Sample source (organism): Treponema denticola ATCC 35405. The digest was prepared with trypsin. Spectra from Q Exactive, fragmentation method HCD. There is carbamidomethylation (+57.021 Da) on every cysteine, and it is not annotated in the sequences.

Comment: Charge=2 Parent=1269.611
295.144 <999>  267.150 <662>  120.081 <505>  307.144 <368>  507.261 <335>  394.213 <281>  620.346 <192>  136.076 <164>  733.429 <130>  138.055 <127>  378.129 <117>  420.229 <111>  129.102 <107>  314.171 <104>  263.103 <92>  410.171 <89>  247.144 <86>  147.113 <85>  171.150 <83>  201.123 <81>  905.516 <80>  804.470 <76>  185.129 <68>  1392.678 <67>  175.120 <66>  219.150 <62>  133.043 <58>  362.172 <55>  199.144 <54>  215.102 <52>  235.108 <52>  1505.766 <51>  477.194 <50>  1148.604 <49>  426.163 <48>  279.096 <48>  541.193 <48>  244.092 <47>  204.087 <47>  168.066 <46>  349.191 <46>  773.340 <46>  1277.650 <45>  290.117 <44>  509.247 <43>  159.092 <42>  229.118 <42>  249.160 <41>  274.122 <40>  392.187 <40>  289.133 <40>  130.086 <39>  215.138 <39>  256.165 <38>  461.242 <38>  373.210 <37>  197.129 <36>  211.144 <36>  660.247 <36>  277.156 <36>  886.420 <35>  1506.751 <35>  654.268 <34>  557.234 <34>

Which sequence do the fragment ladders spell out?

Converting the precursor at m/z 1269.611 (2+) to neutral mass gives 2537.207 Da.

y-ion ladder, read starting at the C-terminus, from H2O plus a proton (19.018):
y1 147.113: +128.095 = K
y2 307.144: +160.031 = C(+57.02)
y3 420.229: +113.085 = L/I
y4 507.261: +87.032 = S
y5 620.346: +113.085 = L/I
y6 733.429: +113.083 = L/I
y7 804.470: +71.041 = A
y8 905.516: +101.046 = T
y10 1148.604: +243.088 = a gap, perhaps D + Q, or E + N, or G + W
y11 1277.650: +129.046 = E
y12 1392.678: +115.028 = D
y13 1505.766: +113.088 = L/I
The gap from the last y ion to the whole peptide (MH+) is 1032.45, which corresponds to a gap, not read here

b series, read from the N-terminus, beginning at a proton (1.007):
b2 295.144: +294.137 = a mass that would fit F + F
b3 394.213: +99.069 = V

Across the two ladders, b 394.213 to the complement of y 1505.766: 639.24 = a gap, not read here

Combined: (294.137 Da)V(639.24 Da)LDE(243.088 Da)TALLSLCK. These steps give only the mass of each gap. L stands for leucine or isoleucine, which have the same mass.

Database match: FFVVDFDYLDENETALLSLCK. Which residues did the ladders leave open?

FF weighs 294.137, for the gap of 294.137.
VDFDY weighs 639.254, for the gap of 639.24.
NE weighs 243.086, for the gap of 243.088.
Its calculated mass is 2537.204 Da, and the precursor gives 2537.207.

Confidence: near certain
Marked peaks:
120.081 → imm. F
129.102 → y1-H2O
130.086 → y1-NH3
133.043 → imm. C(cam)
136.076 → imm. Y
147.113 → y1
171.150 → int(VV-CO)
185.129 → int(AL)
199.144 → int(VV)
201.123 → int(LS)
215.102 → int(VD)
219.150 → int(FV-CO)
229.118 → int(LD)
235.108 → int(DF-CO)
244.092 → int(EN)
247.144 → int(FV)
249.160 → int(YL-CO)
263.103 → int(DF)
267.150 → a2
274.122 → int(LC)
277.156 → int(YL)
279.096 → int(DY)
289.133 → y2-H2O
290.117 → y2-NH3
295.144 → b2
307.144 → y2
314.171 → int(VVD)
362.172 → int(VDF)
378.129 → int(DFD)
394.213 → b3
420.229 → y3
461.242 → int(FVVD)
507.261 → y4
541.193 → int(DFDY)
620.346 → y5
733.429 → y6
804.470 → y7
905.516 → y8
1148.604 → y10
1277.650 → y11
1392.678 → y12
1505.766 → y13